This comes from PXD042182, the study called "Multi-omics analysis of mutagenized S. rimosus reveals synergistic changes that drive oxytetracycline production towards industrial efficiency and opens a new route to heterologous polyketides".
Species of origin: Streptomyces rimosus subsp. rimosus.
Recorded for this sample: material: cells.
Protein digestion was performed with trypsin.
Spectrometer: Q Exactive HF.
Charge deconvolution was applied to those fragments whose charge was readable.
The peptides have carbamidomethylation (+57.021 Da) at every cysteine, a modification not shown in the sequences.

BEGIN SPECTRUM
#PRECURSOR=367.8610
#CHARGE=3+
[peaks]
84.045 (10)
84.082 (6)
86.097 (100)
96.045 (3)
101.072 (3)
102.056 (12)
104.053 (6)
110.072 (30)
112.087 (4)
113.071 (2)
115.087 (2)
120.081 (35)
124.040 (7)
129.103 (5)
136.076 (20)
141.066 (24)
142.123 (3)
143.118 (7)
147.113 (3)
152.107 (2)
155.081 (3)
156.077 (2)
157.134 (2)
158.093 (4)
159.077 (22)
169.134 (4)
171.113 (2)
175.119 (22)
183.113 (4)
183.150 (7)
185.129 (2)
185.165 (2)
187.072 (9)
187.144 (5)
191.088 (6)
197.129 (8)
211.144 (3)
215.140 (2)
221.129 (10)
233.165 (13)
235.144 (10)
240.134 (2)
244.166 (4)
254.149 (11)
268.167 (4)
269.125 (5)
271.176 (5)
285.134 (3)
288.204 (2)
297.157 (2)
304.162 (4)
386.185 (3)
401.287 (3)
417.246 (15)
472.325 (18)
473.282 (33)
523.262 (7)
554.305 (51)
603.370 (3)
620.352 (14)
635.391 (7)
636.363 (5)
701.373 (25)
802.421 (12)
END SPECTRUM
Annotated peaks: 175.119 = y1 | 304.162 = y2 | 417.246 = y3 | 554.305 = y4 | 701.373 = y5 | 802.421 = y6 | 187.072 = b2 | 158.093 = y1-NH3 | 159.077 = a2 | 187.144 = int. LT-CO | 197.129 = int. LT-H2O | 215.140 = int. LT | 285.134 = int. FH | 386.185 = int. TFH | 84.045 = imm E-H2O | 86.097 = imm L/I | 102.056 = imm E | 110.072 = imm H | 112.087 = imm R-NH3 | 120.081 = imm F
Suggested sequence: GELTFHIER
Match probability: 99%
PTMs: none; Molecular formula: C49H76N14O15; Explained intensity: 57%; Bond coverage: 7 of 8; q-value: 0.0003; Protein: NADH-quinone oxidoreductase subunit C (nuoC1, A0ABY3Z4Q6); Protein positions: 125-133; Neutral mass: 1100.561 Da; Order taken from the database: G1-E2